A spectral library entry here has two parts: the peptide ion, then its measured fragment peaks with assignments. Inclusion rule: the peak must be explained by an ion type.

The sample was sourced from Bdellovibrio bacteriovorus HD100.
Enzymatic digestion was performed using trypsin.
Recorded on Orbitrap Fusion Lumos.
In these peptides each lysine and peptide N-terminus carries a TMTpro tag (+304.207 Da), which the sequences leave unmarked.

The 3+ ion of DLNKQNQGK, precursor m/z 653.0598
420.241 [100][b1]  305.214 [74][tag ion]  508.339 [74][y2]  604.367 [61][b5++]  451.318 [47][y1]
878.496 [43][y5]  750.438 [43][y4]  712.922 [27][y7++]  725.421 [27][b7++]  540.335 [25][b4++]
Confidence in the match: firm

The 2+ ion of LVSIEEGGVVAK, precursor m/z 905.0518
451.319 [100][y1]  418.298 [95][b1]  517.366 [85][b2]  522.357 [66][y2]  834.537 [55][y6]
1292.731 [51][y10]  621.422 [47][y3]  604.395 [42][b3]  305.214 [42][tag ion]  1188.670 [39][b9]
846.526 [39][b5]  1089.615 [38][b8]  1092.618 [36][y8]  975.566 [34][b6]  717.483 [34][b4]
1205.705 [31][y9]  1391.805 [30][y11]  1287.750 [30][b10]  896.050 [26][parent-H2O++]  586.389 [21][b3-H2O]
699.479 [20][b4-H2O]  777.510 [19][y5]
Confidence in the match: firm

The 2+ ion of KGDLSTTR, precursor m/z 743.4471
577.330 [100][y5]  734.935 [61][parent-NH3++]  909.564 [48][b3]  734.441 [26][parent-H2O++]  737.513 [7][b1]
749.375 [6][y7]  464.247 [5][y4]  555.343 [5][b5++]  305.214 [4][tag ion]  559.320 [3][y5-H2O]
656.388 [3][b7++]  674.344 [3][y6-H2O]  692.355 [3][y6]  675.329 [3][y6-NH3]  1210.720 [3][b6]
Confidence in the match: firm

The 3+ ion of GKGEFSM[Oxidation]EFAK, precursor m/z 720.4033
699.405 [100][parent-CH4SO+++ isotope]  699.070 [59][parent-CH4SO+++]  451.319 [26][y1]  522.356 [21][y2]  669.425 [18][y3]
1780.950 [13][y10-NH3]  490.805 [13][b4++]  305.214 [11][tag ion]  607.853 [10][b6++]  798.468 [9][y4]
564.340 [6][b5++]  745.891 [6][b8++]  881.503 [5][y5-CH4SO]  1115.605 [5][y7-CH4SO]
Confidence in the match: firm

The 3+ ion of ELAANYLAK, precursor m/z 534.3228
522.357 [100][y2]  803.457 [85][b5]  451.320 [84][y1]  618.377 [61][b3]  136.075 [55][imm. Y]
689.414 [48][b4]  305.214 [46][tag ion]  547.341 [32][b2]  635.441 [23][y3]  434.256 [15][b1]
966.519 [13][b6]  775.462 [10][a5]
Confidence in the match: firm